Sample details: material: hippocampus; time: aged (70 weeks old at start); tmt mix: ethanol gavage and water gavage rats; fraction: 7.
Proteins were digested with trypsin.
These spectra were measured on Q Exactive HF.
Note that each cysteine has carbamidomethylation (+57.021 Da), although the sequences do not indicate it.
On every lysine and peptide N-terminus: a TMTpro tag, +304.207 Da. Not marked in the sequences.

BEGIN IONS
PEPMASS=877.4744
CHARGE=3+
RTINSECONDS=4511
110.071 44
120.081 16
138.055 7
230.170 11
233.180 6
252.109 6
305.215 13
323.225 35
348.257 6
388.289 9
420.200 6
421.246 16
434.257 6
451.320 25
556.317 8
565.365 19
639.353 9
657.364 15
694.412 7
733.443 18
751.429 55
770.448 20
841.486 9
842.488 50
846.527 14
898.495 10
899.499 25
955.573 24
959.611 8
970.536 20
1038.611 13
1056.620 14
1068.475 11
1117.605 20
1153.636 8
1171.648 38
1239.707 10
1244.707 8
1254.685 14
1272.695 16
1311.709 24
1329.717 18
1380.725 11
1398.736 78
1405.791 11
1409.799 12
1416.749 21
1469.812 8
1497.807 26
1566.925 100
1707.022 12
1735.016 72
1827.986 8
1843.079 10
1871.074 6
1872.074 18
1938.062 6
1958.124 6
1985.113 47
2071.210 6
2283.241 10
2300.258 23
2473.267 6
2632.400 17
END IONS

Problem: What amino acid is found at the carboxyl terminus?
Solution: K, that is, lysine.

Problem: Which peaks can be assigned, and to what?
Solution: 451.320 y1 +K; 565.365 y2 +N; 694.412 y3 +E; 751.429 y4 +G; 898.495 y5 +F; 556.317 b2 +NH; 657.364 b3 +T; 770.448 b4 +L; 841.486 b5 +A; 421.246 b5++; 639.353 b3-H2O; 110.071 Imm-H; 120.081 Imm-F; 305.215 tag ion

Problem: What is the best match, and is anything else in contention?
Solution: NHTLALTDTGSVFAFGENK, 99%